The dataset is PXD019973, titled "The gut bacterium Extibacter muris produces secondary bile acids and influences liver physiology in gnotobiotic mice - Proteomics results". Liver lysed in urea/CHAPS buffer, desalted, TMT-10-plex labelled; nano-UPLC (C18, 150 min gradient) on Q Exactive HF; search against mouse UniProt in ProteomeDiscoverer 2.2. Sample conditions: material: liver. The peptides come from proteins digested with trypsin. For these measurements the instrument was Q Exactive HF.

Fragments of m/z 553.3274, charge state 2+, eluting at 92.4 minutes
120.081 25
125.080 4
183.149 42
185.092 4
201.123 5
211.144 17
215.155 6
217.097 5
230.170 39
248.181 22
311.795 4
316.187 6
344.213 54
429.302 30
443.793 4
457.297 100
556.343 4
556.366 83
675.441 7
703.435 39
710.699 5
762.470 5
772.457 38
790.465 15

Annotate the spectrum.
y(3)+ +PLS (316.187); b(1)+ +[+229.1629]-N (344.213); b(2)+ +I (457.297); b(3)+ +V (556.366); b(4)+ +F (703.435); b(5)+ +S (790.465); y(2)-H2O+ (201.123); b(5)-H2O+ (772.457); a(2)+ (429.302); a(4)+ (675.441); a(5)+ (762.470); int PL-CO (183.149); int SP (185.092); int PL (211.144); imm F (120.081); cleaved tag (230.170)

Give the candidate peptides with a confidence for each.
[+229.1629]-NIVFSPLS
Confidence: 98%

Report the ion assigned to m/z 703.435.
You are looking at b(4)+ at m/z 703.435, which corresponds to the first 4 residues (NIVF), charge 1+.

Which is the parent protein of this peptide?
Serine protease inhibitor A3A (Serpina3a, Q6P4P1), residues 72 to 79; the same sequence is also encoded elsewhere (other genes: 4).

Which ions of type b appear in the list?
b1, b2, b3, b4 and b5.